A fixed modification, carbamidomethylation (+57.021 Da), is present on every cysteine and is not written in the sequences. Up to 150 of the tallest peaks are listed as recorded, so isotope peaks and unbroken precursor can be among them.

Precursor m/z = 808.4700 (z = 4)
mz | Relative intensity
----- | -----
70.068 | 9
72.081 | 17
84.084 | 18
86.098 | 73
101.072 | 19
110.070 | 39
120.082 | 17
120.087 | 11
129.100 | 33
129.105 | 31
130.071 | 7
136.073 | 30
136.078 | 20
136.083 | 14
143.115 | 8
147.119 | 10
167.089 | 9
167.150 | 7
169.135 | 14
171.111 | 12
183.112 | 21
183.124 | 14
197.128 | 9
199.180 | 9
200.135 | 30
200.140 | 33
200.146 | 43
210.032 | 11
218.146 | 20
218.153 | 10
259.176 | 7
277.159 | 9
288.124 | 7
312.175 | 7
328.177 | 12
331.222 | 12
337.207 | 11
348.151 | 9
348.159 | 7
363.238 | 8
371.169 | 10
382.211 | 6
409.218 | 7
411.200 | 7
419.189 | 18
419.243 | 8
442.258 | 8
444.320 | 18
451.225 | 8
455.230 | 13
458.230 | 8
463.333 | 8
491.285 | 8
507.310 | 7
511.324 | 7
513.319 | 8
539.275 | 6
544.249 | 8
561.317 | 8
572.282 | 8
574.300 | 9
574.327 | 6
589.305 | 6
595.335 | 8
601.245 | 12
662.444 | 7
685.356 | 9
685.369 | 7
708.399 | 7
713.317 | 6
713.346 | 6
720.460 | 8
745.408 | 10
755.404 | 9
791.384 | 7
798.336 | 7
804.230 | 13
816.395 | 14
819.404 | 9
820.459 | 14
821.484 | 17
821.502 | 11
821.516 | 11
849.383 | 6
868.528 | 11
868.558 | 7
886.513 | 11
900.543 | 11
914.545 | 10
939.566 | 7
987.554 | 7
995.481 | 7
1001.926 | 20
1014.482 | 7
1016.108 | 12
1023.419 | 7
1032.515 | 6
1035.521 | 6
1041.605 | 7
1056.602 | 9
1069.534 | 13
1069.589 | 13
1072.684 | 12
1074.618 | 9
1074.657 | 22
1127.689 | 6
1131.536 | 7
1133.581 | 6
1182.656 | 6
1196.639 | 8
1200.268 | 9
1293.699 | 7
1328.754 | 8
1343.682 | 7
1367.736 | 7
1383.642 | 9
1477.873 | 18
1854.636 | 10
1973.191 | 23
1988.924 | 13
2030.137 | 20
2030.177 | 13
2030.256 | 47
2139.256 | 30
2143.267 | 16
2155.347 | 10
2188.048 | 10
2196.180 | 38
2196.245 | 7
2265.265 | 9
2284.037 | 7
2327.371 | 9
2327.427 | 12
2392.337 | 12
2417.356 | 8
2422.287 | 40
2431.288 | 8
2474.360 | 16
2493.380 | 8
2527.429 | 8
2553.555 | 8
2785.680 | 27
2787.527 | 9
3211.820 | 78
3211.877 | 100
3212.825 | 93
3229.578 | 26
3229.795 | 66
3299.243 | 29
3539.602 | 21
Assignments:
mz,ion
86.098,imm(L/I)
110.070,imm(H)
200.140,a2
2785.680,y26-H2O
1074.657,y10
136.078,imm(Y)
1001.926,y28+++
101.072,a1
444.320,y4
72.081,imm(V)
120.082,imm(F)
804.230,parent-NH3++++
1069.589,b10-H2O
1016.108,y19++
2392.337,b23-H2O
868.528,y16++
821.516,y7
218.153,y2
70.068,imm(P)
685.356,b6-H2O
2787.527,b26
720.460,y6
2493.380,b24-H2O
1328.754,b25-H2O++
491.285,internal-TYLL
409.218,internal-LGHT
2196.245,b21-H2O
1182.656,b11-H2O
574.327,internal-PVTYL
ID: QVAEFKEALALGHTPRPVLVGPVTYLLLAK
Confidence: high
Runners-up: none in contention
PTMs: none
Molecular formula: C152H248N38O39
Calculated mass: 3229.8591 Da
Mass error: -2.5 ppm
Explained intensity: 21%
Cleavages seen: 8 of 29
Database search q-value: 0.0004
Source protein: 5-methyltetrahydropteroyltriglutamate--homocysteine methyltransferase (metE, A0ABN8VG45)
Residues: 146-175
Order taken from the database: Q1-V2, A3-L11, G12-T14, P15-V20, G21-V23, Y25-L26, A29-K30

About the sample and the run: This one is from Streptomyces globisporus. Sample conditions: material: mycelium; setting: rhizosphere isolate of wild medicinal plants; medium: ISP-4 broth; time: 3 days growth; extract: intracellular proteins, tryptic digest. The proteins were cleaved with trypsin. Instrument: TripleTOF 5600.